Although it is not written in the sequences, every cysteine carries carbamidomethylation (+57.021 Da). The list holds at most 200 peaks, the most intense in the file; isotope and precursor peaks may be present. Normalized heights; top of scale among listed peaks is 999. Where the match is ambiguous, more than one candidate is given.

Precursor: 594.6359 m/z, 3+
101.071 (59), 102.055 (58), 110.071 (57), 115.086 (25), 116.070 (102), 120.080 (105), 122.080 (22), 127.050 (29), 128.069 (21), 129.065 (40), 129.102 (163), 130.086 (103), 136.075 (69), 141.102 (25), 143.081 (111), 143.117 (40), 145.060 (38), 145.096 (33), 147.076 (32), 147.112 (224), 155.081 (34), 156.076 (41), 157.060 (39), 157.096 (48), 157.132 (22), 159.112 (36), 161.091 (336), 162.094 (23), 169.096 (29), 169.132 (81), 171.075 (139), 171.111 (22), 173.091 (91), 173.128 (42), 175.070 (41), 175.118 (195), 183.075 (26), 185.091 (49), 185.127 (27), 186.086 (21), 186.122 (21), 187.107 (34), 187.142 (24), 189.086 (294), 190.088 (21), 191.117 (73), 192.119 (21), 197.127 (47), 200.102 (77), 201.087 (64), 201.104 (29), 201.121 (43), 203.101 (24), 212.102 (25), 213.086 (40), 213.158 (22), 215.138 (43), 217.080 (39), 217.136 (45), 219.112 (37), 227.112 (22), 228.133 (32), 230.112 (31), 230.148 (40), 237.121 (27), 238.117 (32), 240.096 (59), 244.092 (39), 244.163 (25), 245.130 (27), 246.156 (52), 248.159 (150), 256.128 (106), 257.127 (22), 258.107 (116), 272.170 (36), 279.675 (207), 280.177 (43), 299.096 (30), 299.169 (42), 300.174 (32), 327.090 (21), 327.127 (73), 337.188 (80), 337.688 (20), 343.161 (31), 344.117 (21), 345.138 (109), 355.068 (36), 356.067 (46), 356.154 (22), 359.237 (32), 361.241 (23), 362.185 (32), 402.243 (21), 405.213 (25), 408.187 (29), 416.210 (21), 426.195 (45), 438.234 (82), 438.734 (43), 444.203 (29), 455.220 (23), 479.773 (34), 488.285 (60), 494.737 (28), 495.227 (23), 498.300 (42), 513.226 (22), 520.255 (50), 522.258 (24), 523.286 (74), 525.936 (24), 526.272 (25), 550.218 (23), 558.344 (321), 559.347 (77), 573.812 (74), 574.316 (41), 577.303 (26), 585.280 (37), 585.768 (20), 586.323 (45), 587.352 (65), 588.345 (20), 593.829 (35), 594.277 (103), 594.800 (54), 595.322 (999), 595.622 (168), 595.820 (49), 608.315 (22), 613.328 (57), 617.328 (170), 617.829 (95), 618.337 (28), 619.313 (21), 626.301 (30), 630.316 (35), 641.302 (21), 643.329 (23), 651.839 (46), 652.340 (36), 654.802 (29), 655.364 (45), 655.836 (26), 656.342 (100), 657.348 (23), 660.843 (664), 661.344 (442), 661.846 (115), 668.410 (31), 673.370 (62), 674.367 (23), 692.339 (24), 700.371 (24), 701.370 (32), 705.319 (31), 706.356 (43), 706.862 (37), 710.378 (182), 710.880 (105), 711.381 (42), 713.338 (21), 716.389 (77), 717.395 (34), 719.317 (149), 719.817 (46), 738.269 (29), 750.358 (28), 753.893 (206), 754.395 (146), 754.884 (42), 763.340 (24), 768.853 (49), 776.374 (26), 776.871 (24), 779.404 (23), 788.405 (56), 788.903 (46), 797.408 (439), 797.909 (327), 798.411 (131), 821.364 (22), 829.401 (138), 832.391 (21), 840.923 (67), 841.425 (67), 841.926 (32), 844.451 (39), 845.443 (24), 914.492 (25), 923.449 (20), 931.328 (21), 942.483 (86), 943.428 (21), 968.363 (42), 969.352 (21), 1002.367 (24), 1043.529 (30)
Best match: TSSSVSSTSATIN[Deamidated]GGLRR (confidence 99%)
PTMs: deamidation on N13
Monoisotopic mass: 1780.8915 Da
Error: -3.2 ppm
Matched intensity: 49%
Backbone bonds with an ion: 12 of 17
Protein: Villin-like protein (VILL, O15195)
Organism: Homo sapiens
Fragment ions: 660.843 y(13)^2 | 661.344 y(13)^2 iso1 | 797.408 y(16)^2 | 161.091 a(2) | 797.909 y(16)^2 iso1 | 558.344 y(5) | 189.086 b(2) | 279.675 y(5)^2 | 753.893 y(15)^2 | 175.118 y(1) | 710.378 y(14)^2 | 617.328 y(12)^2 | 719.317 b(8)-H2O | 754.395 y(15)^2 iso1 | 171.075 b(2)-H2O | 798.411 y(16)^2 iso2 | 258.107 b(3)-H2O | 661.846 y(13)^2 iso2 | 345.138 b(4)-H2O | 710.880 y(14)^2 iso1 | 656.342 y(6)-NH3 | 617.829 y(12)^2 iso1 | 173.091 internal AT | 337.188 y(6)^2 | 559.347 y(5) iso1 | 523.286 y(10)^2 | 573.812 y(11)^2 | 840.923 y(17)^2 | 841.425 y(17)^2 iso1 | 673.370 y(6) | 788.405 y(16)-H2O^2 | 197.127 internal TI-H2O | 651.839 y(13)-H2O^2 | 788.903 y(16)-H2O^2 iso1 | 280.177 y(5)^2 iso1 | 215.138 internal TI | 711.381 y(14)^2 iso2 | 175.070 internal SS | 574.316 y(11)^2 iso1 | 143.117 internal GL-CO | 157.060 internal SS-H2O | 652.340 y(13)-H2O^2 iso1 | 159.112 internal SV-CO | 187.107 internal SV | 155.081 internal AT-H2O | 479.773 y(9)^2 | 145.096 internal AT-CO | 841.926 y(17)^2 iso2 | 228.133 internal GGL | 147.076 internal SS-CO | 701.370 y(14)-H2O^2 | 343.161 internal IN[Deamidated]GG | 169.096 internal SV-H2O | 444.203 b(5)-H2O | 187.142 internal TI-CO | 657.348 y(6)-NH3 iso1 | 162.094 a(2) iso1 | 674.367 y(6) iso1 | 171.111 internal GL | 190.088 b(2) iso1 | 337.688 y(6)^2 iso1

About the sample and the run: organism=Homo sapiens. Conditions of this sample: material: colorectal tissue, microdissected cells (FFPE); clinical group: adenoma. enzyme=trypsin. For these spectra the fragmentation method was HCD.